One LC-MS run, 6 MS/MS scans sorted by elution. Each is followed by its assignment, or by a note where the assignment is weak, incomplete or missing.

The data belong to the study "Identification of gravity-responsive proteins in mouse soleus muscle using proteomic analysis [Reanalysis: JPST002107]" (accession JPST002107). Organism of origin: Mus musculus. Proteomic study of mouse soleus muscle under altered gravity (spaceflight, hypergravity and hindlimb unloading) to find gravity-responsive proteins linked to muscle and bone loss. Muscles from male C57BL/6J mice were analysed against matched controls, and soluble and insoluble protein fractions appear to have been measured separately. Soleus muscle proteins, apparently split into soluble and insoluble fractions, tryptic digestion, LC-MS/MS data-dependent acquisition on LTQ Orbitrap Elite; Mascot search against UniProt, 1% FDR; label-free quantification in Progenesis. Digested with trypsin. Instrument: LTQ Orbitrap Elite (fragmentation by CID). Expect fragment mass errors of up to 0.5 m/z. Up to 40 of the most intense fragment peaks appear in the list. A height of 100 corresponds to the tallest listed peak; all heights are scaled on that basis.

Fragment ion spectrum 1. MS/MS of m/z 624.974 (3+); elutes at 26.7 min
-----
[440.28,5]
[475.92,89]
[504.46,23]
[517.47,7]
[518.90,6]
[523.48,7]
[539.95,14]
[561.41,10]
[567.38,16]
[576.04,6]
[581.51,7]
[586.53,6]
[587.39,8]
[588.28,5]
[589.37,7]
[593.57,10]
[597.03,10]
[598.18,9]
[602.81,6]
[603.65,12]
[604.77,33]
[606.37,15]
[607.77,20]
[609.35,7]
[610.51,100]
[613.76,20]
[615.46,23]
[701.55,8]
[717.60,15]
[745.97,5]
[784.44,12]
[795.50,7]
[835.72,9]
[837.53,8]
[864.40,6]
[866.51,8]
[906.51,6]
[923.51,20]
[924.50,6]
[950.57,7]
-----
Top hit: VGP(ox)P(ox)GPSGNAGP(ox)P(ox)GPP(ox)GPVGK [0.20]; or VGP(ox)P(ox)GPSGNAGPP(ox)GPP(ox)GP(ox)VGK [0.05]
Fragment matches, taking the likeliest candidate: y9+ 837.53 | y10+ 950.57 | y10++ 475.92 | y11++ 504.46 | y12++ 539.95 | y13++ 597.03 | y16++ 717.60 | y17++ 745.97 | b9+ 795.50 | b10+ 866.51 | b11+ 923.51 | b12++ 518.90 | b19++ 835.72 | b7-H2O+ 606.37 | b11-NH3+ 906.51 | b11+ isotope 924.50

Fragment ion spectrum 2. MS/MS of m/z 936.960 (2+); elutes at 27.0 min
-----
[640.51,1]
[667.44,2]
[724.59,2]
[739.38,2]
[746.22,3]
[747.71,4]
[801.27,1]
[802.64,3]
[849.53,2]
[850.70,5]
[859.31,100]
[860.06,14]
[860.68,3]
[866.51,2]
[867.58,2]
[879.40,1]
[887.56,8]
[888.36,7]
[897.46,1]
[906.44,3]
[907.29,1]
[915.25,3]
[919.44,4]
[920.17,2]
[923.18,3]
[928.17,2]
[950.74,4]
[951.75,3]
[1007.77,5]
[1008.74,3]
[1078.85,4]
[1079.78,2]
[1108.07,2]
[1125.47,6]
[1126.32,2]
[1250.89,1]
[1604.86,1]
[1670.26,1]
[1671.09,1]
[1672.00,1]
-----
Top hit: VGP(ox)P(ox)GPSGNAGP(ox)P(ox)GPP(ox)GPVGK [0.50]; or VGPP(ox)GP(ox)SGNAGP(ox)P(ox)GPP(ox)GPVGK [0.05]
Fragment matches, taking the likeliest candidate: y8+ 724.59 | y10+ 950.74 | y11+ 1007.77 | y12+ 1078.85 | y17++ 746.22 | y18++ 802.64 | y19++ 859.31 | y20++ 887.56 | b11-NH3+ 906.44 | precursor-H2O++ 928.17 | b11-NH3+ isotope 907.29 | y12+ isotope 1079.78

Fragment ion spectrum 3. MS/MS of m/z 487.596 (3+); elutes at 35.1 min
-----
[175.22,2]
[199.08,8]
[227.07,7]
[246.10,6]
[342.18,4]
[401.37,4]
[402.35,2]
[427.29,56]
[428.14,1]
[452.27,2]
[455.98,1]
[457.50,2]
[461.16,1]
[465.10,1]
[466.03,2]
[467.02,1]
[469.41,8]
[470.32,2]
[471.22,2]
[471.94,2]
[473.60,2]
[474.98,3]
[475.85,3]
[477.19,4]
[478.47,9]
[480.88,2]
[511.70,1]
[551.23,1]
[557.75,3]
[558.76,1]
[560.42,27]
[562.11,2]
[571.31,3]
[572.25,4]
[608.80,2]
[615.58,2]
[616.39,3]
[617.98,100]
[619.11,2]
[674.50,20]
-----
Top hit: ILDPAYQVDK(cam)GGK [0.20]; or ILDPAYQVD(cam)KGGK [0.10]; or ILDPAYQVDKGGK(cam) [0.05]
Fragment matches, taking the likeliest candidate: y10++ 560.42 | y11++ 617.98 | y12++ 674.50 | b2+ 227.07 | b3+ 342.18 | b7++ 401.37

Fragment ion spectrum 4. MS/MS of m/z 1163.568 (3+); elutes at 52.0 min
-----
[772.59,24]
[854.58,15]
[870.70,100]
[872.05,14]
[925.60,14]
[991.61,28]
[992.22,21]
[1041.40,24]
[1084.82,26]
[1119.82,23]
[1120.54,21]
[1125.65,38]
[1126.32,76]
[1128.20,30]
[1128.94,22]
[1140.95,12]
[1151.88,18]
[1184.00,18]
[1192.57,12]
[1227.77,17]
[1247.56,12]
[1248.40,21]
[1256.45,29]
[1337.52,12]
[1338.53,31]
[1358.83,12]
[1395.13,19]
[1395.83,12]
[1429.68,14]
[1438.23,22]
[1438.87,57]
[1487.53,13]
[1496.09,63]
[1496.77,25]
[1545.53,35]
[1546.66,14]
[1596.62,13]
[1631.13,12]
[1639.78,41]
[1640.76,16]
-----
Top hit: IPSTVDSNYQQSSVNQPVNAMSSQAANARPTPK as its M+1 isotope [0.20]; or IPSTVDSNYQQSSVN(deam)QPVNAMSSQAANARPTPK [0.15]; or IPSTVDSNYQQSSVNQPVN(deam)AMSSQAANARPTPK [0.15]; or IPSTVDSN(deam)YQQSSVNQPVNAMSSQAANARPTPK [0.15]
Fragment matches, taking the likeliest candidate: y8+ 854.58 | y9+ 925.60 | y12+ 1227.77 | y13+ 1358.83 | y14+ 1429.68 | y15++ 772.59 | y17++ 870.70 | y19++ 991.61 | y20++ 1041.40 | y21++ 1084.82 | y22++ 1128.20 | y23++ 1192.57 | y24++ 1256.45 | y25++ 1337.52 | y26++ 1395.13 | y27++ 1438.23 | y28++ 1496.09 | y29++ 1545.53 | y31++ 1639.78 | y32+++ 1125.65

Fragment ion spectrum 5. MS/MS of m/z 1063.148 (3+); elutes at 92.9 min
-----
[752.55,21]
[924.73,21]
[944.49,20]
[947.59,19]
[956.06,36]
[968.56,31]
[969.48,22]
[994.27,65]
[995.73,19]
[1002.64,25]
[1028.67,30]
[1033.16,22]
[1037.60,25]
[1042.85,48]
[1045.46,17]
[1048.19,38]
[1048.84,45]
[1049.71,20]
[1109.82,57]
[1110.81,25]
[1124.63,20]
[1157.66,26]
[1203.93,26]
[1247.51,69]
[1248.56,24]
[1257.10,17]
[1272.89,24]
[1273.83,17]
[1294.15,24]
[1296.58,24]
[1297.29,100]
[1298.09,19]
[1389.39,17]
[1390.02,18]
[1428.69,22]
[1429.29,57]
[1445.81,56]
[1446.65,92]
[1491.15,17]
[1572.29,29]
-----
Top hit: AIM(ox)TYVSC(cam)FYHAFAGAEQAETAANRIC(triox)K [0.35]
Fragment matches: y6+ 752.55 | y10+ 1124.63 | y21++ 1203.93 | y22++ 1247.51 | y23++ 1296.58 | y25++ 1428.69 | b26++ 1445.81 | y18++ or b17++ 968.56 | b25++ or b11+ 1389.39

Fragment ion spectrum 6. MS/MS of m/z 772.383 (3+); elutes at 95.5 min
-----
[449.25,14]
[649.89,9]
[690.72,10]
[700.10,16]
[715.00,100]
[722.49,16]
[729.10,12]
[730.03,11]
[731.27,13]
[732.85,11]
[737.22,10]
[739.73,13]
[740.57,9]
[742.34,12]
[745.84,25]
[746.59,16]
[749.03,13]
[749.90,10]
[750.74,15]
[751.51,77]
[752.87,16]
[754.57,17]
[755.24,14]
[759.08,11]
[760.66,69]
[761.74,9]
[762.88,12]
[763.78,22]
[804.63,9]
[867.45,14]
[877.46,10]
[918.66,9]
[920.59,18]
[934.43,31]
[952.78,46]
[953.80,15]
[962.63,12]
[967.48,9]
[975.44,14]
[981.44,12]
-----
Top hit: (pyro)-ENKNLQEEISDLTEQLGSTGK [0.65]
Fragment matches: y5+ 449.25 | y9+ 920.59 | y18++ 981.44 | b8+ 967.48 | b13++ 749.03 | b15++ 877.46 | b16++ 934.43 | b17++ 962.63